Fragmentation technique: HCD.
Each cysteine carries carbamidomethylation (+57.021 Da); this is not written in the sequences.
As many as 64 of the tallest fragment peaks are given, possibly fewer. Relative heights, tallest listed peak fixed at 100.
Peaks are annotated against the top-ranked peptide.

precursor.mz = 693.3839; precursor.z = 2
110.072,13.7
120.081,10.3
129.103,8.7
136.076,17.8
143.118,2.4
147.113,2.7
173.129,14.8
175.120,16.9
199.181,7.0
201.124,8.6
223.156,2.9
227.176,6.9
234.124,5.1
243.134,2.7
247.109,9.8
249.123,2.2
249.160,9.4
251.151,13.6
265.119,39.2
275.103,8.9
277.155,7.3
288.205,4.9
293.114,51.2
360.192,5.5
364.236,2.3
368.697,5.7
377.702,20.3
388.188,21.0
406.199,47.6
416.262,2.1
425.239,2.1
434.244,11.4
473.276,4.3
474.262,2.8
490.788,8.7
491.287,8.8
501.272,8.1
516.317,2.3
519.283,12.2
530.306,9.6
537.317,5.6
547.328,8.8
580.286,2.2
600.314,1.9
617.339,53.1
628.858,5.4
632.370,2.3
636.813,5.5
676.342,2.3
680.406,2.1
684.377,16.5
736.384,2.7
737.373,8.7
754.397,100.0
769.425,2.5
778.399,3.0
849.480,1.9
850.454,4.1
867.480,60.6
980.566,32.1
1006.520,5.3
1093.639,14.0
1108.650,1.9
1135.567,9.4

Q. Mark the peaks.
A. 175.12 y1, 288.21 y2, 416.26 y3, 530.31 y4, 617.34 y5, 754.40 y6, 377.70 y6++, 867.48 y7, 434.24 y7++, 980.57 y8, 490.79 y8++, 547.33 y9++, 628.86 y10++, 293.11 b2, 406.20 b3, 519.28 b4, 632.37 b5, 769.43 b6, 600.31 y5-NH3, 736.38 y6-H2O, 737.37 y6-NH3, 368.70 y6-H2O++, 850.45 y7-NH3, 425.24 y7-H2O++, 275.10 b2-H2O, 388.19 b3-H2O, 501.27 b4-H2O, 265.12 a2, 491.29 a4, 684.38 precursor-H2O++, 199.18 int(LL-CO), 223.16 int(LH-CO), 227.18 int(LL), 249.16 int(YL-CO), 251.15 int(LH), 277.16 int(YL), 364.24 int(LLH), 110.07 imm H, 136.08 imm Y

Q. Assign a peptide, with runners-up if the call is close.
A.
* EYLLLHSNQLR	very strong, 99%

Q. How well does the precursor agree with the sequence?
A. Calc. m/z 693.3804, error +5.0 ppm.

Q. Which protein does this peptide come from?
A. Podocan (PODN, Q7Z5L7), residues 336 to 346.

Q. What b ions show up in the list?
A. b2, b3, b4, b5 and b6.